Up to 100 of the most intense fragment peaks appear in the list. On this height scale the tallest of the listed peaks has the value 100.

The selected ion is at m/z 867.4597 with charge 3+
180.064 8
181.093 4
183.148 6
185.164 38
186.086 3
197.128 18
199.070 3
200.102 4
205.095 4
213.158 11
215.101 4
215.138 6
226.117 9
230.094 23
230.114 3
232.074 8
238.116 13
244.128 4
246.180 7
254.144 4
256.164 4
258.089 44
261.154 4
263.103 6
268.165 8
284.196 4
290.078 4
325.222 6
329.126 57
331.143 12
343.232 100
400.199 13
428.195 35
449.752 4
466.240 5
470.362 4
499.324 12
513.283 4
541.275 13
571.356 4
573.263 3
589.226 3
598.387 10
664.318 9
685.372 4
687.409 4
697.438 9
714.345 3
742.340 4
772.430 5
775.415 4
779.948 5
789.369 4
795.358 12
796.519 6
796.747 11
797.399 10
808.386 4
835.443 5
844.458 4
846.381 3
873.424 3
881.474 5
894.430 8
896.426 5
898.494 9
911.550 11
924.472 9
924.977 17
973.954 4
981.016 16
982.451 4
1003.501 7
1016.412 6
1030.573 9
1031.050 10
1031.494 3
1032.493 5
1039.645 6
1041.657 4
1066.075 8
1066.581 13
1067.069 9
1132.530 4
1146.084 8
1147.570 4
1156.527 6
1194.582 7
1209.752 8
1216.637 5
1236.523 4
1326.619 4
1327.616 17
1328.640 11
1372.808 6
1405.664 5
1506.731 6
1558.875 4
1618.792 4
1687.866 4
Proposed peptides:
#1 VLPC[Carbamidomethyl]AVLC[Carbamidomethyl]EGEYGLKDVVVGVPVK	very strong
Precursor error: -7.0 ppm; Intensity explained: 48%; Protein: Malate dehydrogenase (mdh, A0A0K2GHM5); Species: Nitrospira moscoviensis; Residues the ladder does not order: V1-L2, G10-E11, G13-L14, G20-V21, V23-K24
Annotation: a2 (185.164), b2 (213.158), y2 (246.180), int VVG (256.164), int AVL (284.196), y3-H2O (325.222), int PC[Carbamidomethyl]A (329.126), int C[Carbamidomethyl]AV (331.143), y3 (343.232), int PC[Carbamidomethyl]AV (428.195), y5 (499.324), a5 (513.283), b5 (541.275), y6 (598.387), y15²⁺ (779.948), y8 (796.519), y22³⁺ (796.747), y16²⁺ (844.458), y9 (911.550), y17²⁺ (924.472), y17²⁺ isotope (924.977), y18²⁺ (981.016), y10 (1039.645), y20²⁺ (1066.075), y20²⁺ isotope (1066.581), y21²⁺ (1146.084), y12 (1209.752), y13 (1372.808), y15 (1558.875)

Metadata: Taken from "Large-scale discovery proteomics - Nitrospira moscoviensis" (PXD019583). Biological source: Nitrospira moscoviensis. Recorded for this sample: run type: fraction series; strain: M-1; genome: NZ_CP011801.1; material: cells; medium: NOB mineral salts medium with nitrite; setting: membrane bioreactor, steady state; extract: soluble protein fraction, high pH reversed-phase fractionated; fraction: high pH fraction 6. Protease: trypsin. Instrument = Q Exactive.